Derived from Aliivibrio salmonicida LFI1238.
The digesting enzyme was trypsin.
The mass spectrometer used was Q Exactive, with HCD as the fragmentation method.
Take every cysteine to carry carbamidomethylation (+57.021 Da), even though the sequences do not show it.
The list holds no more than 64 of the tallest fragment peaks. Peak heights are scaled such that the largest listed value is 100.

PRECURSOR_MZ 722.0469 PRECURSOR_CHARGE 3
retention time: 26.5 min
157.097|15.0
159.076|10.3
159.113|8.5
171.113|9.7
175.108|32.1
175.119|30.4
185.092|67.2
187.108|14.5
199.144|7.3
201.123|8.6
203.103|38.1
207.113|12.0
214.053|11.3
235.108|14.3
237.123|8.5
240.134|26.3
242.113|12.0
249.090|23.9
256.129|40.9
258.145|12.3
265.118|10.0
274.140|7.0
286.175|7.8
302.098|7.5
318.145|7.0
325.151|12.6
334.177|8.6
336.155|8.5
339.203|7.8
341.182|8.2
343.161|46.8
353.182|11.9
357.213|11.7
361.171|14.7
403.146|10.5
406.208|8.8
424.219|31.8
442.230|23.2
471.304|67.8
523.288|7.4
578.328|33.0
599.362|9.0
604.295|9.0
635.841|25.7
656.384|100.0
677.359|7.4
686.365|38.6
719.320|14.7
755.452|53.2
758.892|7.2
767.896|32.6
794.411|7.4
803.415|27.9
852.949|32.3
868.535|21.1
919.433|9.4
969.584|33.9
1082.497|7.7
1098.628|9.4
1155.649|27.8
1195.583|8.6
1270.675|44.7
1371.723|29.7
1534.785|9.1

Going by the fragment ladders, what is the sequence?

Taking the precursor at m/z 722.0469 with its charge of 3+, we get a neutral mass of 2163.119 Da.

y series, C-terminal residue first, counted from water plus a proton (19.018):
y1 175.119: +156.101 = R
y? 471.304: +296.185 = a stretch of undetermined residues
y? 599.362: +128.058 = Q
y? 656.384: +57.022 = G
y? 755.452: +99.068 = V
y? 868.535: +113.083 = L/I
y? 969.584: +101.049 = T
y? 1098.628: +129.044 = E
y? 1155.649: +57.021 = G
y? 1270.675: +115.026 = D
y? 1371.723: +101.048 = T
y? 1534.785: +163.062 = Y
Final y -> MH+: 629.34 = a stretch of undetermined residues

From a start of one proton (1.007), the b ions read from the N-terminal end:
b2 203.103: +202.096 = possibly A + M, or T + T
b3 274.140: +71.037 = A
b4 361.171: +87.031 = S

Joining the ladders at b 361.171 and y 1534.785: 269.18 = possibly L/I + R

So far the sequence reads [gap 202.096]AS[gap 269.18]YTDGETLVGQ[gap 296.185]R, with masses in place of the unread parts. Each L may be isoleucine.

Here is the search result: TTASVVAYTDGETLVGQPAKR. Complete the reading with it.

202.096 Da is TT, whose residues add up to 202.095.
269.18 Da is VVA, whose residues add up to 269.174.
296.185 Da is PAK, whose residues add up to 296.185.
Total: 2163.117 Da calculated, 2163.119 Da from the precursor.

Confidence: near certain
Peaks accounted for: y1 at 175.12, y4 at 471.30, y5 at 599.36, y6 at 656.38, y7 at 755.45, y8 at 868.54, y9 at 969.58, y10 at 1098.63, y11 at 1155.65, y11++ at 578.33, y12 at 1270.68, y12++ at 635.84, y13 at 1371.72, y13++ at 686.37, y14 at 1534.79, y14++ at 767.90, y15++ at 803.42, y16++ at 852.95, b2 at 203.10, b3 at 274.14, b4 at 361.17, y13-H2O++ at 677.36, y14-H2O++ at 758.89, y15-H2O++ at 794.41, b2-H2O at 185.09, b3-H2O at 256.13, b4-H2O at 343.16, b5-H2O at 442.23, a2 at 175.11, int. VG at 157.10, int. AS at 159.08, int. SV-CO at 159.11, int. VA at 171.11, int. SV at 187.11, int. VV at 199.14, int. AY-CO at 207.11, int. AY at 235.11, int. YT-CO at 237.12, int. ASV-H2O at 240.13, int. ASV at 258.15, int. YT at 265.12, int. SVV at 286.18, int. DGE at 302.10, int. AYT-H2O at 318.15, int. VAY at 334.18, int. AYT at 336.16, int. ASVV at 357.21, int. TDGE at 403.15